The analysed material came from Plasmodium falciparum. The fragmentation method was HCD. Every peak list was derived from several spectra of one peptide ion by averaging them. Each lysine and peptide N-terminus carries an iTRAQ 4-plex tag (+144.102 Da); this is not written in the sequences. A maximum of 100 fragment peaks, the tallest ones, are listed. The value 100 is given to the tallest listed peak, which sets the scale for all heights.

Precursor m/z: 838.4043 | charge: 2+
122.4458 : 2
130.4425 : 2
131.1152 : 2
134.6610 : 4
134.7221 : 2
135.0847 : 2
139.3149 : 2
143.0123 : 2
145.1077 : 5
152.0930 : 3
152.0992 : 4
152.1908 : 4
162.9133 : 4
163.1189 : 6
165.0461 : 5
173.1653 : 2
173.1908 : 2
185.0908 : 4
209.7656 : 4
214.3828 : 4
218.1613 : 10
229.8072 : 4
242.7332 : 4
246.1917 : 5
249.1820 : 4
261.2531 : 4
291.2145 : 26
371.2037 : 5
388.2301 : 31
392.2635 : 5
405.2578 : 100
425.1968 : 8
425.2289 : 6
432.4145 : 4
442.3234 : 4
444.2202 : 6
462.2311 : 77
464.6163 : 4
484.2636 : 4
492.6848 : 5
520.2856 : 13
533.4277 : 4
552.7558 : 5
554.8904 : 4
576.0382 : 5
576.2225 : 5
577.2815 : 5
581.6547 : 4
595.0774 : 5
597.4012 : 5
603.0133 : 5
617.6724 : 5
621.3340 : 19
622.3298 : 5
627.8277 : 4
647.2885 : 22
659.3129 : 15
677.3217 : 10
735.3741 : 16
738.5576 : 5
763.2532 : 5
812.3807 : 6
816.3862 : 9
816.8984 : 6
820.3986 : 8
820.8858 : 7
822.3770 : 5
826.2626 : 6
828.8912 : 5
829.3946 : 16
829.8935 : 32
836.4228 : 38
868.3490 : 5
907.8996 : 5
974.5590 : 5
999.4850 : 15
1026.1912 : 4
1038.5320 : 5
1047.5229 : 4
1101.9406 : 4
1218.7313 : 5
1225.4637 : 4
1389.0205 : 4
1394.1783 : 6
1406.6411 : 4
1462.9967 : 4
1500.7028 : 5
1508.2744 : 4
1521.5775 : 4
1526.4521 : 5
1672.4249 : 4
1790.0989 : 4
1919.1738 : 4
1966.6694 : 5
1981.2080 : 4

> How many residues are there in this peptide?
Length: 12 residues.

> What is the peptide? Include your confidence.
{"TTDNTYTNTDNK": "confident, 99%"}

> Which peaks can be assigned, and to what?
y2 = 405.2578 | b3 = 462.2311 | y6 = 836.4228 | p-NH3++ = 829.8935 | y2-NH3 = 388.2301 | y1 = 291.2145 | y4 = 621.3340 | y5 = 735.3741 | p-H2O++ = 829.3946 | y7 = 999.4850 | b5-H2O = 659.3129 | y3 = 520.2856 | b5 = 677.3217 | a1 = 218.1613 | b3-H2O = 444.2202 | b6-H2O = 822.3770 | cleaved tag = 145.1077 | y4 iso1 = 622.3298

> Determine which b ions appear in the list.
b3 and b5.

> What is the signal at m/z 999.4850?
m/z 999.4850 = y7; the last 7 residues (YTNTDNK), charge 1+.

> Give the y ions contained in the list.
y1, y2, y3, y4, y5, y6 and y7.